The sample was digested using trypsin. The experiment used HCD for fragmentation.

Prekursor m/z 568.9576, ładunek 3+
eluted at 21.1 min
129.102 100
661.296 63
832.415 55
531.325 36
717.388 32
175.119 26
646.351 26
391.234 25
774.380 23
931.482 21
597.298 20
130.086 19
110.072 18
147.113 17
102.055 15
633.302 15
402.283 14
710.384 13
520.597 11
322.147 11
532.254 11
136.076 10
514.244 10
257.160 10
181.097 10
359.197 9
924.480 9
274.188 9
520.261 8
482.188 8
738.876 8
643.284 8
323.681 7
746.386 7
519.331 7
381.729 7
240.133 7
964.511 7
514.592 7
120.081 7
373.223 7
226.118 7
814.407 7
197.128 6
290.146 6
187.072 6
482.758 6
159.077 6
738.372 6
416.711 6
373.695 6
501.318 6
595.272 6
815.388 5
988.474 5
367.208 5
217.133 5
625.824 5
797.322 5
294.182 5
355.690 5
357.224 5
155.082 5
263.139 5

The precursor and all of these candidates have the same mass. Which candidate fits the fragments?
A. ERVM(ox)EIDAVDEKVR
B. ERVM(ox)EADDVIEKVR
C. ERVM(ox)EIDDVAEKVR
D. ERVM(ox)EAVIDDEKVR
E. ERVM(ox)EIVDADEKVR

Select E (ERVM(ox)EIVDADEKVR). Matched fragment ions of the b and y series: 10 for A, 6 for B, 8 for C, 8 for D and 15 for E.

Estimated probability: 99%
Peak annotations: 661.296: b5+, 832.415: y7+, 531.325: y4+, 717.388: y6+, 175.119: y1+, 646.351: y5+, 774.380: b6+, 931.482: y8+, 597.298: b5-CH4SO+, 102.055: a1+, 633.302: a5+, 402.283: y3+, 710.384: b6-CH4SO+, 322.147: b5-H2O++, 532.254: b4+, 514.244: b4-H2O+, 257.160: y2-NH3+, 359.197: y6++, 924.480: b8-CH4SO+, 274.188: y2+, 643.284: b5-H2O+, 323.681: y5++, 746.386: a6+, 814.407: y7-H2O+, 187.072: internal DA, 159.077: internal DA-CO, 416.711: y7++, 815.388: y7-NH3+, 988.474: b8+, 367.208: b3-H2O+, 357.224: a3+